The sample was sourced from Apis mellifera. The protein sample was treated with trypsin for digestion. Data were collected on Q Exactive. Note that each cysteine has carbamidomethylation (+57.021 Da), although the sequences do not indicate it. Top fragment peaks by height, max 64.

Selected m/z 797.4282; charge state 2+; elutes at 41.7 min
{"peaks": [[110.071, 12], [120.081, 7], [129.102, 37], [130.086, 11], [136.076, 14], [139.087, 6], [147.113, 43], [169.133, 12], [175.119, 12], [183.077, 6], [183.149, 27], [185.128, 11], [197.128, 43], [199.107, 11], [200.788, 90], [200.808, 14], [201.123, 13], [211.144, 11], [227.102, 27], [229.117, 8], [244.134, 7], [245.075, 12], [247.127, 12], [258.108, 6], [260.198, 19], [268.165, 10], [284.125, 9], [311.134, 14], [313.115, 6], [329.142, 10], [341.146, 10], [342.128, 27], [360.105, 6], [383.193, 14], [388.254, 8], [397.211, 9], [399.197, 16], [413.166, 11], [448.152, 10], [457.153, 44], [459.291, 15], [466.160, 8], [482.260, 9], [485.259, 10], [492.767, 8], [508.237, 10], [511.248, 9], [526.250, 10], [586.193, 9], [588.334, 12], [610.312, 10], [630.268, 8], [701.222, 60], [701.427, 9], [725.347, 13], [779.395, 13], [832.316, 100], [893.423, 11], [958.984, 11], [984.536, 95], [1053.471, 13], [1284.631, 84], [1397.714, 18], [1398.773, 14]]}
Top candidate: VPIGDQPADIEAQIK
Confidence: firm, 99%
Formula: C70H116N18O24
Calculated monoisotopic mass: 1592.8410 Da
Mass error: +0.5 ppm
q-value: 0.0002
Source protein: Dynamin (LOC410923, A0A7M7L5J4)
Protein positions: 144-158
Species: Apis mellifera
Neutral mass: 1592.842 Da
Order not shown by the fragments: V1-P2, G4-D5, P7-D9
Peak identities:
mz,ion
129.102,y1-H2O
130.086,y1-NH3
147.113,y1
169.133,a2
197.128,b2
260.198,y2
268.165,int(PIG)
284.125,int(PAD)
311.134,int(EAQ-H2O)
329.142,int(EAQ)
341.146,int(DQP)
383.193,int(PIGD)
388.254,y3
459.291,y4
482.260,b5
492.767,y9^2
511.248,int(PIGDQ)
526.250,int(PADIE)
588.334,y5
610.312,b6
701.427,y6
893.423,b9
984.536,y9
1284.631,y12
1397.714,y13